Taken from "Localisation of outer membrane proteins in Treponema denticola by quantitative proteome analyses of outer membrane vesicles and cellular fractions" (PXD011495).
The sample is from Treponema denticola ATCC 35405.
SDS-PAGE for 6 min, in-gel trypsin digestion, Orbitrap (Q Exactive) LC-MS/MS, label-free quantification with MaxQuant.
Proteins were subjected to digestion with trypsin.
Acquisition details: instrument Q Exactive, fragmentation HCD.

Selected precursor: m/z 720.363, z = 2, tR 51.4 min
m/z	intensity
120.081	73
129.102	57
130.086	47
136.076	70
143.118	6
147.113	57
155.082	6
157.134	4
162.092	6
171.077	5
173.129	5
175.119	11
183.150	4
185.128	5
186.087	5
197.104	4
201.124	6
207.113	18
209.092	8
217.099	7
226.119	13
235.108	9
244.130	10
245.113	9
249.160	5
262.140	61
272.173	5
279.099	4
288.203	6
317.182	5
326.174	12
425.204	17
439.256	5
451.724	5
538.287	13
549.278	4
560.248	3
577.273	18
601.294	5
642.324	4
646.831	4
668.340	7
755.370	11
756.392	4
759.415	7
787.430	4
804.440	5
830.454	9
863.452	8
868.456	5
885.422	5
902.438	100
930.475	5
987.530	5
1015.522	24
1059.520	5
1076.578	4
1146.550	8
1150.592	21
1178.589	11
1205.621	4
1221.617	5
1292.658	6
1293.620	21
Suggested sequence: FSEGRPLDLYDK, secure
PTMs: none
Calculated monoisotopic mass: 1438.7092 Da
Intensity explained: 78%
Protein match: TPR domain protein (TDE_2672, Q73JA3)
Position in protein: 424-435
Taxon: Treponema denticola
Observed mass: 1438.711 Da
Order not shown by the fragments: G4-R5, P6-D8
Fragment ions: y1 147.113 | y2 262.140 | y3 425.204 | y4 538.287 | y7 863.452 | y9 1076.578 | y10 1205.621 | y11 1292.658 | y11²⁺ 646.831 | b2 235.108 | b5 577.273 | b8 902.438 | b8²⁺ 451.724 | b9 1015.522 | b10 1178.589 | b11 1293.620 | y1-H2O 129.102 | y1-NH3 130.086 | y2-H2O 244.130 | y2-NH3 245.113 | b2-H2O 217.099 | b5-NH3 560.248 | a2 207.113 | a5 549.278 | a9 987.530 | a10 1150.592 | internal YD 279.099 | internal PLD 326.174 | internal PLDL 439.256 | F immonium 120.081 | Y immonium 136.076